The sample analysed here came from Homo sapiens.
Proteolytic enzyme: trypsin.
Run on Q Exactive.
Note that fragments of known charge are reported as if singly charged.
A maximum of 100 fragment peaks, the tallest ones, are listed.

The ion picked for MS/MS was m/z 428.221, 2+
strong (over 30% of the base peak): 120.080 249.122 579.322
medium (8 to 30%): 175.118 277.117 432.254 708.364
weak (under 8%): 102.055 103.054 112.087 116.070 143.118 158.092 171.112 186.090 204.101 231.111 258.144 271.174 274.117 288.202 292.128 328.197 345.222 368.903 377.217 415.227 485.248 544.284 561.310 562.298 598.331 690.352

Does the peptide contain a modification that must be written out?
No, nothing to report.

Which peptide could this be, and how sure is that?
* FEFSGLR (prob. 99%)

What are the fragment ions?
120.080 (F immonium); 579.322 (y5); 249.122 (a2); 708.364 (y6); 432.254 (y4); 277.117 (b2); 175.118 (y1); 345.222 (y3); 690.352 (y6-H2O); 102.055 (E immonium); 562.298 (y5-NH3); 158.092 (y1-NH3); 328.197 (y3-NH3); 415.227 (y4-NH3); 561.310 (y5-H2O); 292.128 (internal FSG); 271.174 (y2-NH3); 274.117 (internal FSG-H2O); 143.118 (internal GL-CO); 258.144 (internal SGL); 112.087 (R-NH3 immonium); 171.112 (internal GL); 288.202 (y2)

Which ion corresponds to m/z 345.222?
Assignment for m/z 345.222: y3, i.e. the last 3 residues (GLR), charge 1+.

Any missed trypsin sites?
None present.

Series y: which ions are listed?
y1, y2, y3, y4, y5 and y6.

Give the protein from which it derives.
Nck-associated protein 1-like (NCKAP1L, P55160), residues 480 to 486.